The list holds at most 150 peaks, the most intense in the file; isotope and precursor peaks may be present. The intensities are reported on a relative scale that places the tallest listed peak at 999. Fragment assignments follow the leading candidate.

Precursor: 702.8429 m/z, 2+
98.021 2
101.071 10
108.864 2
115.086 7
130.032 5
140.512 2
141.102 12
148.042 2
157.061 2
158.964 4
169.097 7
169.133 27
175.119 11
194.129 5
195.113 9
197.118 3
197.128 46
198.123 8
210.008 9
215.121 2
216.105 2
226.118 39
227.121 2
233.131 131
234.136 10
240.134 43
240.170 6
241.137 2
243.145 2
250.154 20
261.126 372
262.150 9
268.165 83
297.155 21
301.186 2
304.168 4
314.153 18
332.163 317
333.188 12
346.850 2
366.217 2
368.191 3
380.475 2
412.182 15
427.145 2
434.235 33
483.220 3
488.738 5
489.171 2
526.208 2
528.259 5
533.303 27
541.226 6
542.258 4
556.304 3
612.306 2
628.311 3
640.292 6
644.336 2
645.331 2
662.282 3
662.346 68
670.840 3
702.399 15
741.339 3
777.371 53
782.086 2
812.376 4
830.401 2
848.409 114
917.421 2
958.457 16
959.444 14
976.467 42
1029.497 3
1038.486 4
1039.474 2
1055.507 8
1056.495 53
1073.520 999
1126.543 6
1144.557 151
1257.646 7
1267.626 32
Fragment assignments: y10 = 1073.520; b2 = 261.126; b3 = 332.163; y11 = 1144.557; a2 = 233.131; y8 = 848.409; b3-CH4SO = 268.165; y6 = 662.346; y7 = 777.371; y10-NH3 = 1056.495; b2-CH4SO = 197.128; y9 = 976.467; int(PQ) = 226.118; y4 = 434.235; y5 = 533.303; int(APQ) = 297.155; b3-H2O = 314.153; y9-H2O = 958.457; int(PQAD) = 412.182; y9-NH3 = 959.444; int(AP-CO) = 141.102; y3 = 333.188; y1 = 175.119; Imm-Q = 101.071; a2 iso1 = 234.136; y2 = 262.150; y10-H2O = 1055.507; int(PQ-CO) = 198.123; int(AP) = 169.097; y12 = 1257.646; int(PQADE) = 541.226; int(PQADEV) = 640.292; y11-H2O = 1126.543; y10-H2O++ = 528.259; y9++ = 488.738; a3 = 304.168; int(APQA) = 368.191; b6 = 628.311; precursor-CH4SO++ = 670.840; y8-H2O = 830.401; int(PQ) iso1 = 227.121; y6-H2O = 644.336
Best candidate: M(+15.99)LAPQADEVTASR
Probability correct: 0.99
Modified residues: oxidation on M1; Formula: C57H97N17O22S; Theoretical neutral mass: 1403.6715 Da; Intensity explained: 92%; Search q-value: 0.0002; Protein match: DUF1512 domain-containing protein (NCAV_1076, A0A2K5ARH6); Organism: Candidatus Nitrosocaldus

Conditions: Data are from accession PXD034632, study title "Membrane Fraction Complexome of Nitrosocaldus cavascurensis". Sample organism: Candidatus Nitrosocaldus cavascurensis. Conditions of this sample: material: cell membrane fraction; medium: freshwater medium with 1 mM ammonium chloride and 1 mM pyruvate; setting: bioreactor batch culture at 68 °C, pH 7.0; extract: n-dodecyl-beta-D-maltoside solubilized membrane proteins, blue-native PAGE gel bands. Enzymatic digestion was performed using trypsin. Instrument for these spectra: Q Exactive HF. Processing: isotope clusters collapsed and converted to charge 1; other peaks left as measured.